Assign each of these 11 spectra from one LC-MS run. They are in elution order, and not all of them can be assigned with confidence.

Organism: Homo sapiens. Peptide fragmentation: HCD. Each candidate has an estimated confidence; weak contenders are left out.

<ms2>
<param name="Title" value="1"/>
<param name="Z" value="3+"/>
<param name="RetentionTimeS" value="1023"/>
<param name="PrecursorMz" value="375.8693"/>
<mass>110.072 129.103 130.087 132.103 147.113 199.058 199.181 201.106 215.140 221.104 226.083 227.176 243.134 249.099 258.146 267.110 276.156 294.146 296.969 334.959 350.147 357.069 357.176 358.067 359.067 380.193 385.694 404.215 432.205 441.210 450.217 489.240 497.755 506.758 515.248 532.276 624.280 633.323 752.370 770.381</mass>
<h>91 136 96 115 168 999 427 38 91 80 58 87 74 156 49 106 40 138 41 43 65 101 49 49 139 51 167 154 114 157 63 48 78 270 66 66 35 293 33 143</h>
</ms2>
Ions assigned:
  147.113 y1 +K
  276.156 y2 +E
  404.215 y4 +GA
  532.276 y5 +Q
  633.323 y6 +T
  770.381 y7 +H
  385.694 y7++
  450.217 y8++ +E
  506.758 y9++ +L
  227.176 b2 +IL
  129.103 y1-H2O
  130.087 y1-NH3
  258.146 y2-H2O
  515.248 y5-NH3
  752.370 y7-H2O
  441.210 y8-H2O++
  497.755 y9-H2O++
  199.181 a2
  215.140 int(LE-CO)
  243.134 int(LE)
  249.099 int(EH-H2O)
  267.110 int(EH)
  380.193 int(LEH)
  110.072 immonium H
Candidate sequences:
  ILEHTQGAEK | 99%
PTMs: none
Species: Homo sapiens

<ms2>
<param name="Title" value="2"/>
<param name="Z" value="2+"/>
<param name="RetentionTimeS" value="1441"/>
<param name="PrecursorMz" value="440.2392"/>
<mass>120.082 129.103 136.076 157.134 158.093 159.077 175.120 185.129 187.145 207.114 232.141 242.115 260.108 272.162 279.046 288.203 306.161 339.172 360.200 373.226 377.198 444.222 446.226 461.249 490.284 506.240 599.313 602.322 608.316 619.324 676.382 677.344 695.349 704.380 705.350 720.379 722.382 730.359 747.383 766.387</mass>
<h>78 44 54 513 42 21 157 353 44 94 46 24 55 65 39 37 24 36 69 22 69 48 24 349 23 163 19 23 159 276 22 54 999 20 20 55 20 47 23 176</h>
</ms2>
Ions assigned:
  175.120 y1 +R
  232.141 y2 +G
  360.200 y3 +Q
  461.249 y4 +T
  608.316 y5 +F
  695.349 y6 +S
  766.387 y7 +A
  185.129 b2 +LA
  272.162 b3 +S
  158.093 y1-NH3
  444.222 y4-NH3
  677.344 y6-H2O
  339.172 y6-H2O++
  157.134 a2
  159.077 int(AS)
  120.082 immonium F
Candidate sequences:
  LASFTQGR | 99%
PTMs: none
Species: Homo sapiens

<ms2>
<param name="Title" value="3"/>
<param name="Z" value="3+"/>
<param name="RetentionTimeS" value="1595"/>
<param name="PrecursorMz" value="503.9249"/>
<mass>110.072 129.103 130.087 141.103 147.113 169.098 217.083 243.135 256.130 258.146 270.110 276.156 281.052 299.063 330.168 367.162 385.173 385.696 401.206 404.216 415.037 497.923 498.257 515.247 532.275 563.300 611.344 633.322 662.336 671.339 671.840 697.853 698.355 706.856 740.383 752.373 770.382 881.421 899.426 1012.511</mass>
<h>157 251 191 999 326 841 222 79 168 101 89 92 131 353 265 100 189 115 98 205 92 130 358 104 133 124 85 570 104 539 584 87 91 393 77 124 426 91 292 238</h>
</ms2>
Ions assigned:
  147.113 y1 +K
  276.156 y2 +E
  404.216 y4 +GA
  532.275 y5 +Q
  633.322 y6 +T
  770.382 y7 +H
  385.696 y7++
  899.426 y8 +E
  1012.511 y9 +L
  563.300 y10++ +I
  671.339 y12++ +SQ[+0.9840]
  706.856 y13++ +A
  169.098 b2 +PA
  256.130 b3 +S
  385.173 b4 +Q[+0.9840]
  498.257 b5 +I
  611.344 b6 +L
  740.383 b7 +E
  129.103 y1-H2O
  130.087 y1-NH3
  258.146 y2-H2O
  330.168 y3-NH3
  515.247 y5-NH3
  752.373 y7-H2O
  881.421 y8-H2O
  662.336 y12-H2O++
  697.853 y13-H2O++
  367.162 b4-H2O
  141.103 a2
  497.923 p-H2O+++
  217.083 int(SQ[+0.9840])
  243.135 int(Q[+0.9840]I)
  401.206 int(ASQ[+0.9840]I)
  110.072 immonium H
  671.840 y12++ isotope
  698.355 y13-H2O++ isotope
Candidate sequences:
  PASQ[+0.9840]ILEHTQGAEK | 99%
PTMs: deamidation on Q4
Species: Homo sapiens

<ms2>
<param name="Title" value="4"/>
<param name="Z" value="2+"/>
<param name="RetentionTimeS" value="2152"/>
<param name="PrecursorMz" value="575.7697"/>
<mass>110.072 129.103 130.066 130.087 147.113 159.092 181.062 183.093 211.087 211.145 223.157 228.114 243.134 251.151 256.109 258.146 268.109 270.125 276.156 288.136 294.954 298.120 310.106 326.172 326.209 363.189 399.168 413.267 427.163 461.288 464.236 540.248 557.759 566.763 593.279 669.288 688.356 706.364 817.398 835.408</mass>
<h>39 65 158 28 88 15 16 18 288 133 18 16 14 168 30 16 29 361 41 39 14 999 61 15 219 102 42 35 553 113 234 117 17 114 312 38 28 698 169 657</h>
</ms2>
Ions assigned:
  147.113 y1 +K
  276.156 y2 +E
  363.189 y3 +S
  464.236 y4 +T
  593.279 y5 +E
  706.364 y6 +L
  835.408 y7 +E
  129.103 y1-H2O
  130.087 y1-NH3
  258.146 y2-H2O
  688.356 y6-H2O
  817.398 y7-H2O
  298.120 b2-H2O
  427.163 b3-H2O
  540.248 b4-H2O
  669.288 b5-H2O
  288.136 a2
  566.763 p-H2O++
  243.134 int(EL)
  159.092 immonium W
Candidate sequences:
  [+42.0106]-SWELETSEK | 99%
PTMs: acetylation on the N-terminus
Species: Homo sapiens

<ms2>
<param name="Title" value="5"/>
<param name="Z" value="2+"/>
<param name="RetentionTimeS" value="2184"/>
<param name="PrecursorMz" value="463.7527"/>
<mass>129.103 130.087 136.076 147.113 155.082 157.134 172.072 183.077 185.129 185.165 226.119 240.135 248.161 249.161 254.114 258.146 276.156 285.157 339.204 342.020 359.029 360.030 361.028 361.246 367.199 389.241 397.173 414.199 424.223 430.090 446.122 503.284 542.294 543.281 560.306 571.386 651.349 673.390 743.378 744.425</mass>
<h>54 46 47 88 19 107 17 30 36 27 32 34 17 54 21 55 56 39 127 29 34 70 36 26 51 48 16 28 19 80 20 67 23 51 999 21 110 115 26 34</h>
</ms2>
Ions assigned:
  147.113 y1 +K
  276.156 y2 +E
  389.241 y3 +L
  503.284 y4 +N
  560.306 y5 +G
  673.390 y6 +L
  744.425 y7 +A
  183.077 b2 +[-17.0265]-QA
  254.114 b3 +A
  367.199 b4 +L
  424.223 b5 +G
  651.349 b7 +NL
  129.103 y1-H2O
  130.087 y1-NH3
  258.146 y2-H2O
  542.294 y5-H2O
  543.281 y5-NH3
  155.082 a2
  226.119 a3
  339.204 a4
  157.134 int(AL-CO)
  172.072 int(GN)
  185.129 int(AL)
  285.157 int(LGN)
  414.199 int(GNLE)
Candidate sequences:
  [-17.0265]-QAALGNLEK | 99%
PTMs: cyclisation to pyroglutamate on the N-terminus
Species: Homo sapiens

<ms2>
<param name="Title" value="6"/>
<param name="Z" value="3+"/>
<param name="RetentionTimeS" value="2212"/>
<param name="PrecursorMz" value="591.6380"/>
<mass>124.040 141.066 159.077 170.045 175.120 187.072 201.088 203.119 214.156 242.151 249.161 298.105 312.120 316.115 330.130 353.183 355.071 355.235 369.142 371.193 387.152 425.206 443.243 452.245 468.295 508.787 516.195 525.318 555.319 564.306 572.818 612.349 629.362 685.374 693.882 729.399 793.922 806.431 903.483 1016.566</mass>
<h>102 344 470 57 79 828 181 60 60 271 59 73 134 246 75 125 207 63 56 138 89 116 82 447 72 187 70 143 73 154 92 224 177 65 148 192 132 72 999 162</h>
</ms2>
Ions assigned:
  175.120 y1 +R
  468.295 y4 +PPV
  525.318 y5 +G
  612.349 y6 +S
  806.431 y8 +GH
  903.483 y9 +P
  452.245 y9++
  1016.566 y10 +L
  508.787 y10++
  572.818 y11++ +Q
  629.362 y12++ +L
  693.882 y13++ +E
  729.399 y14++ +A
  793.922 y15++ +E
  187.072 b2 +GE
  316.115 b3 +E
  387.152 b4 +A
  516.195 b5 +E
  443.243 y9-H2O++
  564.306 y11-NH3++
  685.374 y13-NH3++
  298.105 b3-H2O
  369.142 b4-H2O
  159.077 a2
  201.088 int(EA)
  214.156 int(LQ-CO)
  242.151 int(LQ)
  312.120 int(EEA-H2O)
  330.130 int(EEA)
  353.183 int(ELQ-H2O)
  355.235 int(LQL)
  371.193 int(ELQ)
Candidate sequences:
  GEEAELQLPGHSGPPVR | 99%
PTMs: none
Species: Homo sapiens

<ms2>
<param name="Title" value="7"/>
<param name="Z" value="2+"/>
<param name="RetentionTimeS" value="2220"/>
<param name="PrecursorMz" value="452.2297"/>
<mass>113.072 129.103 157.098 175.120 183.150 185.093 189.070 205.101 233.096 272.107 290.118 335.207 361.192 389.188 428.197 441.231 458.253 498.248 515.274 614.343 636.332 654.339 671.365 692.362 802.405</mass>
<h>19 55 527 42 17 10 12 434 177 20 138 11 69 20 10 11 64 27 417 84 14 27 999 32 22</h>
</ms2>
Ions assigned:
  175.120 y1 +R
  458.253 y3 +PW
  515.274 y4 +G
  614.343 y5 +V
  671.365 y6 +G
  802.405 y7 +M
  233.096 b2 +TM
  290.118 b3 +G
  389.188 b4 +V
  441.231 y3-NH3
  498.248 y4-NH3
  654.339 y6-NH3
  272.107 b3-H2O
  428.197 b5-H2O
  205.101 a2
  361.192 a4
  129.103 int(GV-CO)
  157.098 int(GV)
  189.070 int(MG)
Candidate sequences:
  TMGVGPWR | 99%
PTMs: none
Species: Homo sapiens

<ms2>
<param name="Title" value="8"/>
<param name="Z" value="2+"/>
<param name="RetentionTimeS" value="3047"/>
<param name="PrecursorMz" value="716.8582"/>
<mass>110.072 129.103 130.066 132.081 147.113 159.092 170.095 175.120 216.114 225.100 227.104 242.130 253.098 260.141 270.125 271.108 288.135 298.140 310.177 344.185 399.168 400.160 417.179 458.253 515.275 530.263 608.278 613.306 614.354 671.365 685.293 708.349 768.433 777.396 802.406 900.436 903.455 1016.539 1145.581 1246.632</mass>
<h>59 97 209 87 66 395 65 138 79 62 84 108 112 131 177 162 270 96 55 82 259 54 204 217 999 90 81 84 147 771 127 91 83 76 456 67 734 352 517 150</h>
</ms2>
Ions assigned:
  175.120 y1 +R
  458.253 y3 +PW
  515.275 y4 +G
  671.365 y6 +GV
  802.406 y7 +M
  903.455 y8 +T
  1016.539 y9 +L
  1145.581 y10 +E
  1246.632 y11 +T
  288.135 b2 +WT
  417.179 b3 +E
  530.263 b4 +L
  270.125 b2-H2O
  399.168 b3-H2O
  613.306 b5-H2O
  900.436 b8-H2O
  260.141 a2
  708.349 p-NH3++
  344.185 int(TEL)
  159.092 immonium W
Candidate sequences:
  WTELTMGVGPWR | 99%
PTMs: none
Species: Homo sapiens

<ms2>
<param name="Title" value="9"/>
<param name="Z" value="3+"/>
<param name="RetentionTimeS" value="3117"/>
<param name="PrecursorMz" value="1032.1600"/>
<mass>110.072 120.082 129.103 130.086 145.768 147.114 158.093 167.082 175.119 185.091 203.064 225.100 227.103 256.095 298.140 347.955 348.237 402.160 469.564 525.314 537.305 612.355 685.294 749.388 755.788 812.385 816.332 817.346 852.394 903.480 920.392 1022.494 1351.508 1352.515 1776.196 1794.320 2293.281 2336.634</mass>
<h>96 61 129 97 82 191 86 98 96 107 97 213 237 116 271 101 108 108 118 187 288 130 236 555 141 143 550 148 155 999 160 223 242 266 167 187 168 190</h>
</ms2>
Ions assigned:
  175.119 y1 +R
  525.314 y5
  612.355 y6 +S
  903.480 y9 +PGH
  158.093 y1-NH3
  1022.494 y19-NH3++
  129.103 a1
  110.072 immonium H
Candidate sequences:
  [+43.0058]-IEKC[+57.0215]LESMC[+57.0215]QGEEAELQLPGHSGPPVR | 60%

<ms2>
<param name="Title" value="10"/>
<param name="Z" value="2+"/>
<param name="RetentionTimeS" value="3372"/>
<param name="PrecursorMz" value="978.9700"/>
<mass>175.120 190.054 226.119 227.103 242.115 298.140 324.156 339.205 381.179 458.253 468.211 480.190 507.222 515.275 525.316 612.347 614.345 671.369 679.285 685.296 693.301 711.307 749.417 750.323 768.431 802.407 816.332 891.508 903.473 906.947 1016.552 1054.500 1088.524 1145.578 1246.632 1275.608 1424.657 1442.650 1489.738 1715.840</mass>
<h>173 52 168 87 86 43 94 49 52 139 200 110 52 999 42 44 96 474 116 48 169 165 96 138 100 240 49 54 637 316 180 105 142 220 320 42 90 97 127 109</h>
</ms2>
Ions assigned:
  175.120 y1 +R
  458.253 y3 +PW
  515.275 y4 +G
  614.345 y5 +V
  671.369 y6 +G
  802.407 y7 +M
  1016.552 y9 +LT
  1145.578 y10 +E
  1246.632 y11 +T
  1489.738 y13 +GW
  1715.840 y15 +PE
  906.947 y16++ +P
  242.115 b3 +SGP
  468.211 b5 +PE
  711.307 b7 +GW
  1054.500 b10 +TEL
  507.222 b6-H2O
  693.301 b7-H2O
  1424.657 b14-H2O
  227.103 int(PE)
  324.156 int(PPE)
  381.179 int(GPPE)
Candidate sequences:
  SGPPEGWTELTMGVGPWR | 99%
PTMs: none
Species: Homo sapiens

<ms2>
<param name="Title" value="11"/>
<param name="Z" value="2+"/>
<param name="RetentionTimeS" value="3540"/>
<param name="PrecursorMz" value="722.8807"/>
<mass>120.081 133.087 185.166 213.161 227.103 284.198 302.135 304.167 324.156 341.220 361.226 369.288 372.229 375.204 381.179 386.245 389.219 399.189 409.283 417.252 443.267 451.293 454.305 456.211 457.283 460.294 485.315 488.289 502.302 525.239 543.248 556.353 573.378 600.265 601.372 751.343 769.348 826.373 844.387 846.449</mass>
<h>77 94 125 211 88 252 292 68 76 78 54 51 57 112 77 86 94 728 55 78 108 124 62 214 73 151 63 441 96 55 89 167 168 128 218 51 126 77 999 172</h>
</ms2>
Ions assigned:
  302.135 y3 +PEG
  399.189 y4 +P
  456.211 y5 +G
  543.248 y6 +S
  600.265 y7 +G
  844.387 y9 +PF
  213.161 b2 +VL
  284.198 b3 +A
  454.305 b5 +LG
  601.372 b6 +F
  381.179 y4-H2O
  826.373 y9-H2O
  185.166 a2
  573.378 a6
  227.103 int(PE)
  324.156 int(PPE)
  389.219 int(ALGF)
  120.081 immonium F
Candidate sequences:
  VLALGFPFGSGPPEG | 99%
PTMs: none
Species: Homo sapiens